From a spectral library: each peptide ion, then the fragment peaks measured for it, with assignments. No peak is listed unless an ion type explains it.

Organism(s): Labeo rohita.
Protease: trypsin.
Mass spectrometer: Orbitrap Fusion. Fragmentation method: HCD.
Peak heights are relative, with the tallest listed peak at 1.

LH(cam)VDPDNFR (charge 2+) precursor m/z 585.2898
120.080 / 0.144 = imm(F); 175.118 / 0.130 = y1; 266.158 / 0.045 = int(H(cam)V-28); 280.174 / 0.126 = a2;
294.154 / 0.056 = int(H(cam)V); 308.169 / 0.881 = b2; 407.236 / 0.144 = b3; 409.179 / 0.076 = int(H(cam)VD);
436.227 / 0.254 = y3; 522.262 / 0.387 = b4; 528.742 / 0.537 = y8(2+); 576.773 / 0.048 = precursor-17(2+);
631.280 / 0.041 = y5-17; 648.304 / 1.000 = y5; 734.342 / 0.083 = b6; 763.329 / 0.238 = y6;
862.396 / 0.420 = y7
Conf.: 90%